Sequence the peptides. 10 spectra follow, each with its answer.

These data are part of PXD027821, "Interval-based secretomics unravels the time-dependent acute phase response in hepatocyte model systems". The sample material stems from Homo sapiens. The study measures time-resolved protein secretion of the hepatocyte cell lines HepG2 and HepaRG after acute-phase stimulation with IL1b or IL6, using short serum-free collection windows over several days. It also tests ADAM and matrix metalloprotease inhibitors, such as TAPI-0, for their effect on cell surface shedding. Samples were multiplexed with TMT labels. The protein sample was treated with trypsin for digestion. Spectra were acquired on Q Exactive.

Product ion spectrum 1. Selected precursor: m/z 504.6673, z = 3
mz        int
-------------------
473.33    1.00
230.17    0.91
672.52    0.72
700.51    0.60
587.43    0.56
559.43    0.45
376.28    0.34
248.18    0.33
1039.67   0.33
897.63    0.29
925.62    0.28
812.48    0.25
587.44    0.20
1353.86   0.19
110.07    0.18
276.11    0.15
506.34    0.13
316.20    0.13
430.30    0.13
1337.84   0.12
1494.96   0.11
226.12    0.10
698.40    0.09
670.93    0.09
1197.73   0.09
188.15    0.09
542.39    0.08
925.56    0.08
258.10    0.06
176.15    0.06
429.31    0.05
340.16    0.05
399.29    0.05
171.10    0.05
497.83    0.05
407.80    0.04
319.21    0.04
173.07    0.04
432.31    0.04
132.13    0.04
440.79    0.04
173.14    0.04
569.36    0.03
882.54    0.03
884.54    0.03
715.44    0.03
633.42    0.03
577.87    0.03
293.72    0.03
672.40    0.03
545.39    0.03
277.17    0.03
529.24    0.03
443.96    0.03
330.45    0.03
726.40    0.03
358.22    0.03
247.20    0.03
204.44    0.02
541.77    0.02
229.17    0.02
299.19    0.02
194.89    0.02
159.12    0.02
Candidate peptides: {"(+229.16)-K(+229.16)LPQNPK(+229.16)": 0.99}
Molecular formula: C61[13C]12H125N14[15N]3O16 | Bonds covered: 6 of 6
Fragment ions: {"376.28": "y1", "473.33": "y2", "715.44": "y4", "358.22": "y4++", "812.48": "y5", "925.56": "y6", "587.43": "b1", "700.51": "b2", "399.29": "b3++", "925.62": "b4", "1039.67": "b5", "569.36": "y3-H2O", "698.40": "y4-NH3", "559.43": "a1", "672.52": "a2", "897.63": "a4", "226.12": "PQ internal", "340.16": "PQN internal", "230.17": "cleaved tag"}

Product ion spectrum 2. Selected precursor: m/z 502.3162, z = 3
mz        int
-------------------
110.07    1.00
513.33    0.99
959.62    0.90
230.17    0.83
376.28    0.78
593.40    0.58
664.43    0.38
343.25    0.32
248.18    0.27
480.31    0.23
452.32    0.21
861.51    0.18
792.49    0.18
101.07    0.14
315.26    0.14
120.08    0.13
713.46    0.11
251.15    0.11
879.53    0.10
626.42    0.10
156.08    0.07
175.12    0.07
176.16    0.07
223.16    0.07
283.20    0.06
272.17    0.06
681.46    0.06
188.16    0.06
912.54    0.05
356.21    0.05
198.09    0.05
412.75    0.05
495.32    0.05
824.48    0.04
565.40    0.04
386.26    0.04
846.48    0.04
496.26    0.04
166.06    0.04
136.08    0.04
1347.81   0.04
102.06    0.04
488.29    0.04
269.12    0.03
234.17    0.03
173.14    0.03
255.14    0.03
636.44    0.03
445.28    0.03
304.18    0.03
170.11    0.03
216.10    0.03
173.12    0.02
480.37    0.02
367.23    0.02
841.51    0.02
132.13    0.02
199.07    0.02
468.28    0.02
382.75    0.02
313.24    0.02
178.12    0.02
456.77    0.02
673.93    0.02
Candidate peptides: {"(+229.16)-IHLAQSLHK(+229.16)": 0.99}
Molecular formula: C63[13C]8H119N17[15N]2O16 | Bonds covered: 8 of 8
Fragment ions: {"376.28": "y1", "513.33": "y2", "626.42": "y3", "713.46": "y4", "841.51": "y5", "912.54": "y6", "456.77": "y6++", "343.25": "b1", "480.31": "b2", "593.40": "b3", "664.43": "b4", "792.49": "b5", "879.53": "b6", "495.32": "y2-H2O", "824.48": "y5-NH3", "412.75": "y5-NH3++", "861.51": "b6-H2O", "488.29": "b7-NH3++", "315.26": "a1", "452.32": "a2", "565.40": "a3", "636.44": "a4", "198.09": "QS-H2O internal", "216.10": "QS internal", "223.16": "HL-CO internal", "251.15": "HL internal", "101.07": "Imm-Q", "110.07": "Imm-H", "230.17": "cleaved tag"}

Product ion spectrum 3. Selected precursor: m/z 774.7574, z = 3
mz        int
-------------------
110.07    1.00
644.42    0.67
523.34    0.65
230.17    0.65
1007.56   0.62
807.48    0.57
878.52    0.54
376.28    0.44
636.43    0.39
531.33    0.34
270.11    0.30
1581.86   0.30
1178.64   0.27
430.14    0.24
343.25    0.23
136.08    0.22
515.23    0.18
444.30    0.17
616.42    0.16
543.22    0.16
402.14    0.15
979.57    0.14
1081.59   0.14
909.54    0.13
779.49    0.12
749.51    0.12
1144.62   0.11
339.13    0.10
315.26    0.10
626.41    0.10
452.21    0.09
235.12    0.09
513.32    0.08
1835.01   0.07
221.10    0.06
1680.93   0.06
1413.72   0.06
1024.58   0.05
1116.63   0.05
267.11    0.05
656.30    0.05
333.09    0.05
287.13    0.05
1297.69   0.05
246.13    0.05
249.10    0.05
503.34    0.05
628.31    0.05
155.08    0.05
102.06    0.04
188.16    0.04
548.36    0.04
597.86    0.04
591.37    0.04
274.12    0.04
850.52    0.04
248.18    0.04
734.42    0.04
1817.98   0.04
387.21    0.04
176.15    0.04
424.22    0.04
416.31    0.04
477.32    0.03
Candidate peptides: {"(+229.16)-LTSLYAEHPGDC(+57.02)LIFK(+229.16)": 0.99}
Molecular formula: C101[13C]8H170N22[15N]2O29S | Bonds covered: 15 of 15
Fragment ions: {"376.28": "y1", "523.34": "y2", "636.43": "y3", "749.51": "y4", "909.54": "y5", "1024.58": "y6", "1081.59": "y7", "1178.64": "y8", "343.25": "b1", "444.30": "b2", "531.33": "b3", "644.42": "b4", "807.48": "b5", "878.52": "b6", "1007.56": "b7", "1144.62": "b8", "1413.72": "b11", "1297.69": "y9-H2O", "513.32": "b3-H2O", "626.41": "b4-H2O", "315.26": "a1", "416.31": "a2", "503.34": "a3", "616.42": "a4", "779.49": "a5", "850.52": "a6", "979.57": "a7", "1116.63": "a8", "155.08": "PG internal", "235.12": "HP internal", "246.13": "C(+57.02)L-CO internal", "249.10": "EH-H2O internal", "267.11": "EH internal", "270.11": "PGD internal", "274.12": "C(+57.02)L internal", "333.09": "GDC(+57.02) internal", "387.21": "C(+57.02)LI internal", "430.14": "PGDC(+57.02) internal", "543.22": "PGDC(+57.02)L internal", "656.30": "PGDC(+57.02)LI internal", "102.06": "Imm-E", "110.07": "Imm-H", "136.08": "Imm-Y", "230.17": "cleaved tag"}

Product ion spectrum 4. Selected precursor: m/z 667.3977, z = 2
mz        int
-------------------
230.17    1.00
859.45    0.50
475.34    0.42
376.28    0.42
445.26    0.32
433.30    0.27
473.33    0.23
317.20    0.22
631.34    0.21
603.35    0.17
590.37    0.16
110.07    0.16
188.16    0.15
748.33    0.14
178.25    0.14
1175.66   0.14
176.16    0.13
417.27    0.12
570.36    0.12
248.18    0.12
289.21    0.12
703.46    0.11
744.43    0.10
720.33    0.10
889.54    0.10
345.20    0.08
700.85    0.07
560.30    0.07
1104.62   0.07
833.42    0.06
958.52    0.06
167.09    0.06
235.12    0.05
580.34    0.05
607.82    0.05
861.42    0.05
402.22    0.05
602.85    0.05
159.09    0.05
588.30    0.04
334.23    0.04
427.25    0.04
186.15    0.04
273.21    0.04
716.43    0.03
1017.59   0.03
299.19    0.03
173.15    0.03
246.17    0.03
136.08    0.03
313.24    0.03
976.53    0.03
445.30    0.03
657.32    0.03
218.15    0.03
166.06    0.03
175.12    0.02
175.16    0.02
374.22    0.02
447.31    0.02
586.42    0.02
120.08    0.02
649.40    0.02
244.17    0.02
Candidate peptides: {"(+229.16)-SQWLDVK(+229.16)": 0.99}
Molecular formula: C56[13C]8H102N12[15N]2O16 | Bonds covered: 6 of 6
Fragment ions: {"376.28": "y1", "475.34": "y2", "590.37": "y3", "703.46": "y4", "889.54": "y5", "1017.59": "y6", "317.20": "b1", "445.26": "b2", "631.34": "b3", "744.43": "b4", "859.45": "b5", "958.52": "b6", "427.25": "b2-H2O", "289.21": "a1", "417.27": "a2", "603.35": "a3", "716.43": "a4", "159.09": "Imm-W", "230.17": "cleaved tag"}

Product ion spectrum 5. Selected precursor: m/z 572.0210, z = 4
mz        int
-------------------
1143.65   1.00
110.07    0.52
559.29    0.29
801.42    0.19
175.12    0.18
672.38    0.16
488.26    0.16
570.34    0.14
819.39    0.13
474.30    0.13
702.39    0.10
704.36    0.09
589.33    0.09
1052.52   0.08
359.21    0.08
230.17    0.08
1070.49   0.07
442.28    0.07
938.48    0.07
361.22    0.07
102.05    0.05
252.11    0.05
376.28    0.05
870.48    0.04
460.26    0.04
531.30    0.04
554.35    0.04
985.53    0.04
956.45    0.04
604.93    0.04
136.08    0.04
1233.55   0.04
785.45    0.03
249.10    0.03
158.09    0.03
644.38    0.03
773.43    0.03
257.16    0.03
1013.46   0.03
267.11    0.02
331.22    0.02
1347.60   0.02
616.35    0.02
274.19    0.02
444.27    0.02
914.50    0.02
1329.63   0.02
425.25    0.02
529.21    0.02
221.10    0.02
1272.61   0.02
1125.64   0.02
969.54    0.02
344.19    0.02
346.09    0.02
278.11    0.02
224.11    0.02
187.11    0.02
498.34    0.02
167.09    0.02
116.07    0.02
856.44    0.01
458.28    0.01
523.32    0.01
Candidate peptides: {"(+229.16)-EEAIEHNYGGHDDDLSVR": 0.99}
Molecular formula: C93[13C]4H146N27[15N]O36 | Bonds covered: 17 of 17
Fragment ions: {"175.12": "y1", "274.19": "y2", "361.22": "y3", "474.30": "y4", "589.33": "y5", "704.36": "y6", "819.39": "y7", "956.45": "y8", "1013.46": "y9", "1070.49": "y10", "1233.55": "y11", "1347.60": "y12", "359.21": "b1", "488.26": "b2", "559.29": "b3", "672.38": "b4", "801.42": "b5", "938.48": "b6", "1052.52": "b7", "1272.61": "b9", "1329.63": "b10", "158.09": "y1-NH3", "257.16": "y2-NH3", "344.19": "y3-NH3", "331.22": "a1", "460.26": "a2", "531.30": "a3", "644.38": "a4", "773.43": "a5", "187.11": "SV internal", "224.11": "HN-CO internal", "249.10": "EH-H2O internal", "252.11": "HN internal", "267.11": "EH internal", "278.11": "NY internal", "346.09": "DDD internal", "102.05": "Imm-E", "110.07": "Imm-H", "136.08": "Imm-Y", "230.17": "cleaved tag"}

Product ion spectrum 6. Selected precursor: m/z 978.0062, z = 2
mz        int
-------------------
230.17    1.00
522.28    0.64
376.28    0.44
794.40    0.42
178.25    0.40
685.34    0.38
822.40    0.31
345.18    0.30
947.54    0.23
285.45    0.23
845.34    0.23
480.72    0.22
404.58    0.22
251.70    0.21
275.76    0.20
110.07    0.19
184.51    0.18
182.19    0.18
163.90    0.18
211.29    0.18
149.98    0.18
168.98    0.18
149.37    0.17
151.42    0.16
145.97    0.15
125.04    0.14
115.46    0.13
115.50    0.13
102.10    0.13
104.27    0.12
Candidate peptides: {"(+229.16)-YEYHWADGTNIK(+229.16)": 0.90}
Molecular formula: C85[13C]8H133N19[15N]2O25 | Bonds covered: 5 of 11
Fragment ions: {"376.28": "y1", "947.54": "y7", "522.28": "b2", "685.34": "b3", "822.40": "b4", "794.40": "a4", "110.07": "Imm-H", "230.17": "cleaved tag"}

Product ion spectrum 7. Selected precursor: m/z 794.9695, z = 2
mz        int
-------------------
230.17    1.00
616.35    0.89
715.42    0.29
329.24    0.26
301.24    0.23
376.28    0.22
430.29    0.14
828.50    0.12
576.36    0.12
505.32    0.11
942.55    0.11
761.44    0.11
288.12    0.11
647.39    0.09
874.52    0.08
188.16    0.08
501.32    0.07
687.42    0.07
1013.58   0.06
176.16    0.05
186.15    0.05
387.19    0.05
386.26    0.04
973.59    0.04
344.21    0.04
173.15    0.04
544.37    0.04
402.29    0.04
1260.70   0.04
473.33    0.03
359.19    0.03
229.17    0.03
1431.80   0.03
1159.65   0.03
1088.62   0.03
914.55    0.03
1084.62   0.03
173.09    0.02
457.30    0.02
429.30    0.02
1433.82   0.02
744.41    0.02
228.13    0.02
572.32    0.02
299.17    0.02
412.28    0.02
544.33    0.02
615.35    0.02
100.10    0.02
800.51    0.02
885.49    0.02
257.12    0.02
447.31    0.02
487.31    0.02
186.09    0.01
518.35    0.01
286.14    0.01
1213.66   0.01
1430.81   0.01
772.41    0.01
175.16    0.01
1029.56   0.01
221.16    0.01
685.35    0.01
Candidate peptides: {"(+229.16)-VTADVINAAEK(+229.16)": 0.99}
Molecular formula: C64[13C]8H123N15[15N]2O22 | Bonds covered: 10 of 10
Fragment ions: {"376.28": "y1", "505.32": "y2", "576.36": "y3", "647.39": "y4", "761.44": "y5", "874.52": "y6", "973.59": "y7", "1088.62": "y8", "1159.65": "y9", "1260.70": "y10", "329.24": "b1", "430.29": "b2", "501.32": "b3", "616.35": "b4", "715.42": "b5", "828.50": "b6", "942.55": "b7", "1013.58": "b8", "1084.62": "b9", "1213.66": "b10", "487.31": "y2-H2O", "744.41": "y5-NH3", "412.28": "b2-H2O", "301.24": "a1", "402.29": "a2", "473.33": "a3", "687.42": "a5", "800.51": "a6", "914.55": "a7", "173.09": "TA internal", "186.09": "NA internal", "228.13": "IN internal", "257.12": "NAA internal", "286.14": "ADV internal", "288.12": "TAD internal", "299.17": "INA internal", "387.19": "TADV internal", "230.17": "cleaved tag"}

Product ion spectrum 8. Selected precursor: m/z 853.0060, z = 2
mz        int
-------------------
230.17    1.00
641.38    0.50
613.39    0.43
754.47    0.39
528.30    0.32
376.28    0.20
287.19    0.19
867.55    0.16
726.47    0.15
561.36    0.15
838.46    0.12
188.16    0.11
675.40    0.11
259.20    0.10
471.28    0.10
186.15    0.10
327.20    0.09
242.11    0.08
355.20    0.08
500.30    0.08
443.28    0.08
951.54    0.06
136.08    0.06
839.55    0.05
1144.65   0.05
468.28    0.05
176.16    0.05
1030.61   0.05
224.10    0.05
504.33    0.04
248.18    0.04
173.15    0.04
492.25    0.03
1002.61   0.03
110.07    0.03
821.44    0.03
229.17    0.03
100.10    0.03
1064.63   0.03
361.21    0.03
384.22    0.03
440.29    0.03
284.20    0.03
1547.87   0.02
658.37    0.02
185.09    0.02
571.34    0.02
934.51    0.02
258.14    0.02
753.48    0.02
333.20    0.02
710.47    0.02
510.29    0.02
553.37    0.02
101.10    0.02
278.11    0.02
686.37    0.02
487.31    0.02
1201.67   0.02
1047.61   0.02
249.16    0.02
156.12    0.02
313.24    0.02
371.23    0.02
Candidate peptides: {"(+229.16)-GPSGLLLYNGQK(+229.16)": 0.99}
Molecular formula: C72[13C]8H131N17[15N]2O21 | Bonds covered: 10 of 11
Fragment ions: {"376.28": "y1", "504.33": "y2", "561.36": "y3", "675.40": "y4", "838.46": "y5", "951.54": "y6", "1064.63": "y7", "287.19": "b1", "471.28": "b3", "528.30": "b4", "641.38": "b5", "754.47": "b6", "867.55": "b7", "1030.61": "b8", "1144.65": "b9", "1201.67": "b10", "487.31": "y2-NH3", "658.37": "y4-NH3", "821.44": "y5-NH3", "934.51": "y6-NH3", "1047.61": "y7-NH3", "510.29": "b4-H2O", "259.20": "a1", "443.28": "a3", "500.30": "a4", "613.39": "a5", "726.47": "a6", "839.55": "a7", "1002.61": "a8", "185.09": "PS internal", "224.10": "PSG-H2O internal", "242.11": "PSG internal", "258.14": "SGL internal", "278.11": "YN internal", "284.20": "GLL internal", "355.20": "PSGL internal", "371.23": "SGLL internal", "468.28": "PSGLL internal", "136.08": "Imm-Y", "230.17": "cleaved tag"}

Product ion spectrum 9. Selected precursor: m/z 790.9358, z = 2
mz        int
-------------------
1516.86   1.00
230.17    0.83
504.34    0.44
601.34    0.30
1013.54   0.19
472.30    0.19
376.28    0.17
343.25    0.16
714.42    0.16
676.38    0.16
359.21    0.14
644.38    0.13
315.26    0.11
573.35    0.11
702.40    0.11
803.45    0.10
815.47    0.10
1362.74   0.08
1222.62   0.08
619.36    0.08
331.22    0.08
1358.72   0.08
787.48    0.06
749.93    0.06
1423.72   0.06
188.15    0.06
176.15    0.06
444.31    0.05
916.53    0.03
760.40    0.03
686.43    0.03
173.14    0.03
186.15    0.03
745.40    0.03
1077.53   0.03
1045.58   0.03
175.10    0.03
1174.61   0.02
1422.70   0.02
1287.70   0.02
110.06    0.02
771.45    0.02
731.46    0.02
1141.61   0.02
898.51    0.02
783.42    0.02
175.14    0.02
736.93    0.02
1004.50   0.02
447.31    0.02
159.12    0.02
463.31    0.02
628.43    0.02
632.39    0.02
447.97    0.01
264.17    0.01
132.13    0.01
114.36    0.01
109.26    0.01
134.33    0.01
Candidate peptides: {"(+229.16)-LEELTM(+15.99)DGAK(+229.16)": 0.99}
Molecular formula: C62[13C]8H119N13[15N]2O23S | Bonds covered: 9 of 9
Fragment ions: {"376.28": "y1", "447.31": "y2", "504.34": "y3", "619.36": "y4", "343.25": "b1", "472.30": "b2", "601.34": "b3", "714.42": "b4", "815.47": "b5", "1077.53": "b7", "702.40": "y5-CH4SO", "803.45": "y6-CH4SO", "916.53": "y7-CH4SO", "1045.58": "y8-CH4SO", "1174.61": "y9-CH4SO", "898.51": "b6-CH4SO", "1013.54": "b7-CH4SO", "315.26": "a1", "444.31": "a2", "573.35": "a3", "686.43": "a4", "787.48": "a5", "230.17": "cleaved tag"}

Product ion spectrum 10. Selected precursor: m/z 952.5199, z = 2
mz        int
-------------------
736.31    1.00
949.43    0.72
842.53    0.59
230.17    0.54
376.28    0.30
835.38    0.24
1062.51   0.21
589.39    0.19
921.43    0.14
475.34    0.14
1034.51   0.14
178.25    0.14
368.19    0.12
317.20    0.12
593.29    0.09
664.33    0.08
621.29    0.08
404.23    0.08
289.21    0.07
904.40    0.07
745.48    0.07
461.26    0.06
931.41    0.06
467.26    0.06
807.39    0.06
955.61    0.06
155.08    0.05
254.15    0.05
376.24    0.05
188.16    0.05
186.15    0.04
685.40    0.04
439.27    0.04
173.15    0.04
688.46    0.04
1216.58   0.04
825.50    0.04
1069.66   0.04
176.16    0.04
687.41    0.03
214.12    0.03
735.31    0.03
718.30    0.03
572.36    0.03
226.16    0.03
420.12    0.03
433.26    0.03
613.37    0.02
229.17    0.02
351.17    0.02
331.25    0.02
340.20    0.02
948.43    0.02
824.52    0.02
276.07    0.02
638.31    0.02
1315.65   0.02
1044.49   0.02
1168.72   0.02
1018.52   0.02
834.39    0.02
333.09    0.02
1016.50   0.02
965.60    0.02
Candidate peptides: {"(+229.16)-SSGC(+57.02)DVNLPGVNVK(+229.16)": 0.99}
Molecular formula: C75[13C]8H140N20[15N]2O26S | Bonds covered: 13 of 13
Fragment ions: {"376.28": "y1", "475.34": "y2", "589.39": "y3", "688.46": "y4", "745.48": "y5", "842.53": "y6", "955.61": "y7", "1069.66": "y8", "1168.72": "y9", "317.20": "b1", "404.23": "b2", "461.26": "b3", "621.29": "b4", "736.31": "b5", "835.38": "b6", "949.43": "b7", "1062.51": "b8", "1216.58": "b10", "1315.65": "b11", "572.36": "y3-NH3", "825.50": "y6-NH3", "718.30": "b5-H2O", "931.41": "b7-H2O", "1044.49": "b8-H2O", "289.21": "a1", "376.24": "a2", "433.26": "a3", "593.29": "a4", "807.39": "a6", "921.43": "a7", "1034.51": "a8", "155.08": "PG internal", "214.12": "VN internal", "254.15": "PGV internal", "276.07": "C(+57.02)D internal", "333.09": "GC(+57.02)D internal", "368.19": "PGVN internal", "420.12": "SGC(+57.02)D internal", "467.26": "PGVNV internal", "230.17": "cleaved tag"}